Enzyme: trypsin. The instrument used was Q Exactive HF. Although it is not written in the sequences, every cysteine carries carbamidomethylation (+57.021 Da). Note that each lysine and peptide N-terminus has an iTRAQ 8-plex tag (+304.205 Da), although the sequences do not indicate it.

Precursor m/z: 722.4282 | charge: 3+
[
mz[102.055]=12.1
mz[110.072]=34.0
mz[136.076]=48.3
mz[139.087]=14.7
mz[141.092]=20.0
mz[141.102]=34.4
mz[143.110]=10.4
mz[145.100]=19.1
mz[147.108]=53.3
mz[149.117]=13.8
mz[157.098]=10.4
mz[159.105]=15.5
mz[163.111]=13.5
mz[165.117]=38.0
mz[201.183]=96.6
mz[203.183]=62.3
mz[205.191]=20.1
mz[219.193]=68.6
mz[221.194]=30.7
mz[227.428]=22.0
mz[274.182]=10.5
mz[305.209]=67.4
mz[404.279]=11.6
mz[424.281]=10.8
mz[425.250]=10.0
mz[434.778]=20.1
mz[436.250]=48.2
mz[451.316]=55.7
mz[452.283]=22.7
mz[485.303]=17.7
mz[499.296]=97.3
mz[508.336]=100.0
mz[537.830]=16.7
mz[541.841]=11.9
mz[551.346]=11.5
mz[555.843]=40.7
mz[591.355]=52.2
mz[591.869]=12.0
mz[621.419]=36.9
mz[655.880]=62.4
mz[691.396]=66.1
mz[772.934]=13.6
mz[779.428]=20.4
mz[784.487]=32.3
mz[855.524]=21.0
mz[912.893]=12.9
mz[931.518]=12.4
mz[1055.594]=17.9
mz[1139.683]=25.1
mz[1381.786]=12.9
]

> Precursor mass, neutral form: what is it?
That works out to 2164.263 Da: (m/z − 1.00728) × 3.

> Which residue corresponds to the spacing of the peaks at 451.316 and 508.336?
Here the gap is 57.020, a match for glycine (G) with its residue mass of 57.021.

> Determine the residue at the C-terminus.
It is lysine (K).

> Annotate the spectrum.
102.055 (E immonium), 136.076 (Y immonium), 305.209 (tag ion), 434.778 (b2(2+)), 436.250 (b1), 451.316 (y1), 499.296 (b3(2+)), 508.336 (y2), 555.843 (b4(2+)), 591.355 (b5(2+)), 621.419 (y3), 655.880 (b6(2+)), 691.396 (b7(2+)), 772.934 (b8(2+)), 784.487 (y4), 855.524 (y5), 1055.594 (y7), 1381.786 (b7)

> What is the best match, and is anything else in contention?
MKEIAEAYLGK
Confidence: 99%

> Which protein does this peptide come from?
Heat shock protein family A (Hsp70) member 8 (A0A8C2P701), residues 127 to 137 (shared; other genes: 9).

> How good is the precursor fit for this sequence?
The deviation from the calculated m/z of 722.4304 is -3.1 ppm.